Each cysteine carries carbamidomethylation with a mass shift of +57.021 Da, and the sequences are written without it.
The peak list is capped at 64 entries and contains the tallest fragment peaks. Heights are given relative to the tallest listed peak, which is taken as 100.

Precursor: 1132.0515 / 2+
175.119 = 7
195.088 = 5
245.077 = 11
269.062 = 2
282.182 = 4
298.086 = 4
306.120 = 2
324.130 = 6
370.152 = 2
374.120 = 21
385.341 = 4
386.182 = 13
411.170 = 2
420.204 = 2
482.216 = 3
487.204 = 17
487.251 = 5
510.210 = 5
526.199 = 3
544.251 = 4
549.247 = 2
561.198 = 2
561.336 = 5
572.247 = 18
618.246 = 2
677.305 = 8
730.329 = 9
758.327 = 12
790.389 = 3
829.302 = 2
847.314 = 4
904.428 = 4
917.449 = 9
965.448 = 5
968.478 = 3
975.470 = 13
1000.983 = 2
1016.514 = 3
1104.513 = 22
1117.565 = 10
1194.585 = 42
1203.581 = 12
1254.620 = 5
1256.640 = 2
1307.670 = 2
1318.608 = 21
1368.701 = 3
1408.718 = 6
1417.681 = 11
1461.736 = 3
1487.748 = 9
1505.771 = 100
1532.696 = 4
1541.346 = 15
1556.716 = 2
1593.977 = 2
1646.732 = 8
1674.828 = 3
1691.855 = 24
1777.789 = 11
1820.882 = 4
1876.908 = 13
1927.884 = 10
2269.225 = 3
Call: TFHGEWPTLPEMFEITTAR
Reliability: 0.99
Modified residues: none
Matched intensity: 48%
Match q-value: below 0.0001
Precursor neutral mass: 2262.088 Da
Order not shown by the fragments: T1-H3, P10-E14, I15-A18
Peak labels:
175.119 = 7 "y1+"
195.088 = 5 "int HG"
245.077 = 11 "?"
269.062 = 2 "?"
282.182 = 4 "?"
298.086 = 4 "?"
306.120 = 2 "int HGE-H2O"
324.130 = 6 "int HGE"
370.152 = 2 "?"
374.120 = 21 "?"
385.341 = 4 "?"
386.182 = 13 "b3+"
411.170 = 2 "?"
420.204 = 2 "?"
482.216 = 3 "?"
487.204 = 17 "?"
487.251 = 5 "?"
510.210 = 5 "int HGEW"
526.199 = 3 "?"
544.251 = 4 "a5+"
549.247 = 2 "?"
561.198 = 2 "?"
561.336 = 5 "y5+"
572.247 = 18 "b5+"
618.246 = 2 "?"
677.305 = 8 "?"
730.329 = 9 "a6+"
758.327 = 12 "b6+"
790.389 = 3 "?"
829.302 = 2 "?"
847.314 = 4 "?"
904.428 = 4 "?"
917.449 = 9 "?"
965.448 = 5 "?"
968.478 = 3 "?"
975.470 = 13 "?"
1000.983 = 2 "?"
1016.514 = 3 "?"
1104.513 = 22 "?"
1117.565 = 10 "?"
1194.585 = 42 "y10+"
1203.581 = 12 "?"
1254.620 = 5 "?"
1256.640 = 2 "?"
1307.670 = 2 "y11+"
1318.608 = 21 "?"
1368.701 = 3 "?"
1408.718 = 6 "y12+"
1417.681 = 11 "?"
1461.736 = 3 "?"
1487.748 = 9 "y13-H2O+"
1505.771 = 100 "y13+"
1532.696 = 4 "?"
1541.346 = 15 "?"
1556.716 = 2 "?"
1593.977 = 2 "?"
1646.732 = 8 "?"
1674.828 = 3 "y14-NH3+"
1691.855 = 24 "y14+"
1777.789 = 11 "?"
1820.882 = 4 "y15+"
1876.908 = 13 "?"
1927.884 = 10 "?"
2269.225 = 3 "?"

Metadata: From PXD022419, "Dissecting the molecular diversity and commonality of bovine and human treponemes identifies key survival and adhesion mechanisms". Sample details: organism: Treponema phagedenis; material: cell pellet. Digestion protease: trypsin. The instrument was Q Exactive.